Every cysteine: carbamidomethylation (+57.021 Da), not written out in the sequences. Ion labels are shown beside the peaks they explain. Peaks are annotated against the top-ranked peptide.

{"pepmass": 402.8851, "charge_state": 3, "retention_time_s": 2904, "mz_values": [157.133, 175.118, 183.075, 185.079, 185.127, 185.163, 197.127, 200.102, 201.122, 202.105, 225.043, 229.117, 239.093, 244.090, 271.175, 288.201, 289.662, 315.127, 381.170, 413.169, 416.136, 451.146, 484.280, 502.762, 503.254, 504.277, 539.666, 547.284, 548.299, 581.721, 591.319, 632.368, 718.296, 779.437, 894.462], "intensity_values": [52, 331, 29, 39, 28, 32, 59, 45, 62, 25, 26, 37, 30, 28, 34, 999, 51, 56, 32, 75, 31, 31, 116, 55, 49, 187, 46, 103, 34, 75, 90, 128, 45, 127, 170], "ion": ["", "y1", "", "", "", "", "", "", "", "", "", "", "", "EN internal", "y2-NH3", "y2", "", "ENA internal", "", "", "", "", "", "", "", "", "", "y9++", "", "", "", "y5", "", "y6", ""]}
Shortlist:
- LENAFSEKIR (confidence 0.90)
Chemical formula: C53H87N15O17; Monoisotopic mass: 1205.6404 Da; Cleavages seen: 5 of 9; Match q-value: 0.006; Protein: Structure-specific endonuclease subunit SLX4 (Slx4, Q6P1D7); Location: 268-277; Measured neutral mass: 1205.633 Da

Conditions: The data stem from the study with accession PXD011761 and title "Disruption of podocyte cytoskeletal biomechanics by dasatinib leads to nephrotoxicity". The sample comes from Mus musculus. Lysates were immunoprecipitated with anti-phosphotyrosine beads, run on SDS-PAGE and digested in-gel with trypsin. Peptides were separated on a nanoLC C18 column (205 min gradient) and analysed on a Q Exactive in positive mode with data-dependent MS/MS. Recorded for this sample: strain: conditionally immortalized mouse podocyte line; material: differentiated podocytes (cultured cells); treatment: dasatinib; dose: 2 µM; time: 1 h treatment; extract: phosphotyrosine immunoprecipitation, in-gel trypsin digest. Digested with trypsin. Tandem mass spectra were obtained on Q Exactive.